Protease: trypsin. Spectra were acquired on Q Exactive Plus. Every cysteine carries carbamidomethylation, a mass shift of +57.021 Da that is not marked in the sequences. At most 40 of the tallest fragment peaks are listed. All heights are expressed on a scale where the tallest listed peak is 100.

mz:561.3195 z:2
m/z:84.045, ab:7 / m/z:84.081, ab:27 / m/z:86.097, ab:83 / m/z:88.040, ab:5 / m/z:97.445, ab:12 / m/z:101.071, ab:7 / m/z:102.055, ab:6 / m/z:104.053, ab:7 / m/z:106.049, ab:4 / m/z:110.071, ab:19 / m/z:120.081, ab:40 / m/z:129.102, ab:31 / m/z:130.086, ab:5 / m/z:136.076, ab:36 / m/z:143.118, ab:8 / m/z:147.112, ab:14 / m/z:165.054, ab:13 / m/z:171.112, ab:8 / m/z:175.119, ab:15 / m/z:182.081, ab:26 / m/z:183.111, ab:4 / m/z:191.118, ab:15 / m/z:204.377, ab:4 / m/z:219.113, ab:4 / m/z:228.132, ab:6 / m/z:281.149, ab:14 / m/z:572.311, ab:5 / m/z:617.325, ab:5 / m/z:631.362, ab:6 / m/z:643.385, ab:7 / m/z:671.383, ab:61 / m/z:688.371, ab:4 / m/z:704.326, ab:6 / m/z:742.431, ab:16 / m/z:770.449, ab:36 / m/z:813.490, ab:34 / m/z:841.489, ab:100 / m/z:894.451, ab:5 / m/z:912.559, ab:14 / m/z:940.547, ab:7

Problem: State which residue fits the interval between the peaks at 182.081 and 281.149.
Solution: Between the peaks lies a gap of 99.068, matching valine (V), for which the residue mass is 99.068.

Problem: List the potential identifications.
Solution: GRGTLSVVAVY
Confidence in the match: firm

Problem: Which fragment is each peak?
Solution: {"y1": 182.081, "y2": 281.149, "b6": 572.311, "b7": 671.383, "b8": 770.449, "b9": 841.489, "b10": 940.547, "a7": 643.385, "a9": 813.490, "a10": 912.559, "VA-CO internal": 143.118, "VA internal": 171.112, "imm. L/I": 86.097, "imm. Y": 136.076}

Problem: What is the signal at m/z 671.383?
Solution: The ion observed at m/z 671.383 is b7. It represents the first 7 residues (GRGTLSV), charge 1+.

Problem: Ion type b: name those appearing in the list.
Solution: b6, b7, b8, b9 and b10.